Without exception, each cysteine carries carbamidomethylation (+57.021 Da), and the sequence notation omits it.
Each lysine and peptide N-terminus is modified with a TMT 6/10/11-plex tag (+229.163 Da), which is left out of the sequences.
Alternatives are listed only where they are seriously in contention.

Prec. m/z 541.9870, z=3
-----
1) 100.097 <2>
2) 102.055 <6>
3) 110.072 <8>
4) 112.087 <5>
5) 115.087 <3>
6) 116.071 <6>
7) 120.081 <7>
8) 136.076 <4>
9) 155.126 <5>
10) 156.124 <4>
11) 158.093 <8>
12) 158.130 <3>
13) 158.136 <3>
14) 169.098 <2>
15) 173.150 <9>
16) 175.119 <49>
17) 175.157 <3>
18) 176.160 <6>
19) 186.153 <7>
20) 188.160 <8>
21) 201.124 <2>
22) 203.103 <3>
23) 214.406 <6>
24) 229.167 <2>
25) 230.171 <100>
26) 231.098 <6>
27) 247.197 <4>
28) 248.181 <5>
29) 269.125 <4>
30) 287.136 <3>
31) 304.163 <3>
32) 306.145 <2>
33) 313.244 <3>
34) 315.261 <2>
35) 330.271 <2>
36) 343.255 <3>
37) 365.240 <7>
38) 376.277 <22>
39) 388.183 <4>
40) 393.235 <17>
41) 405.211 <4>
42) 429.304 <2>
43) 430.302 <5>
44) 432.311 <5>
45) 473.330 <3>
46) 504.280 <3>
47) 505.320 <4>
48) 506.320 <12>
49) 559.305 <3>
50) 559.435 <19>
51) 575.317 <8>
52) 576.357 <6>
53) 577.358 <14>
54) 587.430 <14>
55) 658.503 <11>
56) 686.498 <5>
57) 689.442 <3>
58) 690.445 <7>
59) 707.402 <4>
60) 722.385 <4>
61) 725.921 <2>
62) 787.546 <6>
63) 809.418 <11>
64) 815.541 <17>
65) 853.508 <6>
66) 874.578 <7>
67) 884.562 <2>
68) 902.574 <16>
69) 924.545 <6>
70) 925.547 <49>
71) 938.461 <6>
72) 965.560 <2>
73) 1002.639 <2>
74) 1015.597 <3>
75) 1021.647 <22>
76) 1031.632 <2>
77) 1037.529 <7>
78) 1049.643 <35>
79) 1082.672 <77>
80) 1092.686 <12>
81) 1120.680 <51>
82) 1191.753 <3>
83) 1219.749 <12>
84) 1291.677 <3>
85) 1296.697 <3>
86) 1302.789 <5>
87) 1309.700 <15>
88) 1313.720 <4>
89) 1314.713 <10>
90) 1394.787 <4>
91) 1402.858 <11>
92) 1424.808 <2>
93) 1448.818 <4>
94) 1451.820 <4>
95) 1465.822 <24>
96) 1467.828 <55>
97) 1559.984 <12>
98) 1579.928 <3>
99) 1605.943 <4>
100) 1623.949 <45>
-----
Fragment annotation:
| m/z | ion |
|---|---|
| 175.12 | y1 |
| 304.16 | y2 |
| 405.21 | y3 |
| 504.28 | y4 |
| 575.32 | y5 |
| 722.39 | y6 |
| 809.42 | y7 |
| 938.46 | y8 |
| 1037.53 | y9 |
| 587.43 | b1 |
| 686.50 | b2 |
| 815.54 | b3 |
| 902.57 | b4 |
| 1049.64 | b5 |
| 1120.68 | b6 |
| 1219.75 | b7 |
| 158.09 | y1-NH3 |
| 287.14 | y2-NH3 |
| 388.18 | y3-NH3 |
| 884.56 | b4-H2O |
| 1031.63 | b5-H2O |
| 1302.79 | b8-H2O |
| 559.44 | a1 |
| 658.50 | a2 |
| 787.55 | a3 |
| 874.58 | a4 |
| 1021.65 | a5 |
| 1092.69 | a6 |
| 1191.75 | a7 |
| 1623.95 | prec |
| 306.15 | int. SFA |
| 102.06 | imm E |
| 112.09 | imm R-NH3 |
| 120.08 | imm F |
| 230.17 | tag ion |
Candidate sequences:
* KVESFAVTER (99%)
Chemical formula: C67[13C]8H124N16[15N]2O21
Theoretical neutral mass: 1622.9398 Da
Precursor error: -0.4 ppm
Bond coverage: 9 of 9
Species: Homo sapiens
Precursor neutral mass: 1622.939 Da
Residues the ladder does not order: none

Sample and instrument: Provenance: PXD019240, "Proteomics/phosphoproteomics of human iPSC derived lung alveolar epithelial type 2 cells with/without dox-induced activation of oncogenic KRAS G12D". The sample material stems from Homo sapiens. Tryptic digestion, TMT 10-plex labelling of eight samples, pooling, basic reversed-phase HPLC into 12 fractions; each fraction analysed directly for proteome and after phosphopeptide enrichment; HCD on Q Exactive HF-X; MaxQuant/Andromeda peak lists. The sample: strain: iPSC line with NKX2-1 GFP and SFTPC tdTomato reporters; material: iPSC-derived alveolar epithelial type 2 cells; genotype: doxycycline-inducible KRAS G12D in AAVS1; extract: whole proteome; tmt mix: doxycycline vs vehicle. The peptides result from digestion with trypsin. Source instrument: Q Exactive HF-X. Processing: isotope clusters collapsed and converted to charge 1; other peaks left as measured.